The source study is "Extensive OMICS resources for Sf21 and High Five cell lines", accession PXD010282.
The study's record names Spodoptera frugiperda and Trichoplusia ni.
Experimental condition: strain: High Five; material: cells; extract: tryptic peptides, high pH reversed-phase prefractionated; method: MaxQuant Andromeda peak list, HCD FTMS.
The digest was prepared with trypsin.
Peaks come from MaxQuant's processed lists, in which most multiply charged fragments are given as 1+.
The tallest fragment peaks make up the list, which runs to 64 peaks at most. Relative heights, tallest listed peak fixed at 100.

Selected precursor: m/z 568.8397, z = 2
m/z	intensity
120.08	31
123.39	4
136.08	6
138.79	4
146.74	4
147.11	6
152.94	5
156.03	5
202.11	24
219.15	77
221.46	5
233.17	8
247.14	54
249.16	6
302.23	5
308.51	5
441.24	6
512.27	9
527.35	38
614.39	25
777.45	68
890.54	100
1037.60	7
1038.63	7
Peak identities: y1 +K = 147.11 | y5 = 527.35 | y6 +S = 614.39 | y7 +Y = 777.45 | y8 +L = 890.54 | y9 +F = 1037.60 | b2 +VF = 247.14 | a2 = 219.15 | imm. F = 120.08 | imm. Y = 136.08
Best match: VFLYSPGLIK, 0.99
Chemical formula: C57H89N11O13; Calculated mass: 1135.6641 Da; Share of listed intensity explained: 81%; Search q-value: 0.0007; Neutral mass: 1135.665 Da; Residues the ladder does not order: P6-I9